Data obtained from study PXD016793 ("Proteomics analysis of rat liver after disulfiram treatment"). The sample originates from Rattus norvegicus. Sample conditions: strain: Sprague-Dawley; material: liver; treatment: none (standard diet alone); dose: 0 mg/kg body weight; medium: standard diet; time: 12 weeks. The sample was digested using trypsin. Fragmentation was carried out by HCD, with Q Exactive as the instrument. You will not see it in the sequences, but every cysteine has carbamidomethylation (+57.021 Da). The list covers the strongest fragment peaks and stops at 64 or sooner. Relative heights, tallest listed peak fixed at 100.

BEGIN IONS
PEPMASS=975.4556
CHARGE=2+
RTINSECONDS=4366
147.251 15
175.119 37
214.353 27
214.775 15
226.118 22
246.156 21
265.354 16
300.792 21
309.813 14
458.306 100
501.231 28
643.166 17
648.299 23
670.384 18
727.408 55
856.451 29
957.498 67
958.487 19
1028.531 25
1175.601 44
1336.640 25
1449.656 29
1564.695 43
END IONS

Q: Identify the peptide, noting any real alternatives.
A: AADKDNCFATEGPN[Deamidated]LVAR
Estimated probability: 0.98

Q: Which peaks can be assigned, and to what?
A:
175.119  y1
246.156  y2
458.306  y4
501.231  b5
670.384  y6
727.408  y7
856.451  y8
957.498  y9
1028.531  y10
1175.601  y11
1449.656  y13
1564.695  y14

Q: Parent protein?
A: Albumin (Alb, P02770), residues 585 to 602.

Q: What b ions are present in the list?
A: b5.

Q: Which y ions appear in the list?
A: y1, y2, y4, y6, y7, y8, y9, y10, y11, y13 and y14.